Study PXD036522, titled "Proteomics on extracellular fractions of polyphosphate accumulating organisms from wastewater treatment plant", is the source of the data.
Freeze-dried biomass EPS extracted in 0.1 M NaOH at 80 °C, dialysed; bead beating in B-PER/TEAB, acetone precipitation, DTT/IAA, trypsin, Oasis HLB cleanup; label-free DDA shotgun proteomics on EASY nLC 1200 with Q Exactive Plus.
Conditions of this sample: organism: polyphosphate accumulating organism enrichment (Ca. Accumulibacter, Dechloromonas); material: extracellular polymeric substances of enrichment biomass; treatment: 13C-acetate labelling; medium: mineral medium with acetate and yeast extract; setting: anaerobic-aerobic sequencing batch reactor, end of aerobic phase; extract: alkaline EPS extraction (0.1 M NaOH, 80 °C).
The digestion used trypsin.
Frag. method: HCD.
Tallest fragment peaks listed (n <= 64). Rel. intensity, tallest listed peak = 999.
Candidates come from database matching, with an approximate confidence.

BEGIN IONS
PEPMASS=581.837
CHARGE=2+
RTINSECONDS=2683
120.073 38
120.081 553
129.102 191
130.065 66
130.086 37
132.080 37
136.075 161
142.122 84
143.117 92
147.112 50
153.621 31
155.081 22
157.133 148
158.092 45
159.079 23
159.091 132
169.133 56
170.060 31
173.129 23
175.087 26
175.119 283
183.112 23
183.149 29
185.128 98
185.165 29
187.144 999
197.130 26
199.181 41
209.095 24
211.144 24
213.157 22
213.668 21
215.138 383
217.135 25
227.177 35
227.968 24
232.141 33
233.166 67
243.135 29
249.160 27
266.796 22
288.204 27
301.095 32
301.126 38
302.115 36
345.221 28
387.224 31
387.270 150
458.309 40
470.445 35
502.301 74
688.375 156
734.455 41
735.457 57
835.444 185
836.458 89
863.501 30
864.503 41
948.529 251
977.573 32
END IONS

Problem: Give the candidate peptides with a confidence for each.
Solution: TILFWDVLR (prob. 99%)

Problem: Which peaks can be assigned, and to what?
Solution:
| m/z | ion |
|---|---|
| 120.081 | Imm-F |
| 158.092 | y1-NH3 |
| 159.091 | Imm-W |
| 175.119 | y1 |
| 185.165 | int. VL-CO |
| 187.144 | a2 |
| 197.130 | b2-H2O |
| 199.181 | int. IL-CO |
| 213.157 | int. VL |
| 215.138 | b2 |
| 227.177 | int. IL |
| 288.204 | y2 |
| 302.115 | int. WD |
| 387.270 | y3 |
| 502.301 | y4 |
| 688.375 | y5 |
| 835.444 | y6 |
| 948.529 | y7 |

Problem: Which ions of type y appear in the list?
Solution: y1, y2, y3, y4, y5, y6 and y7.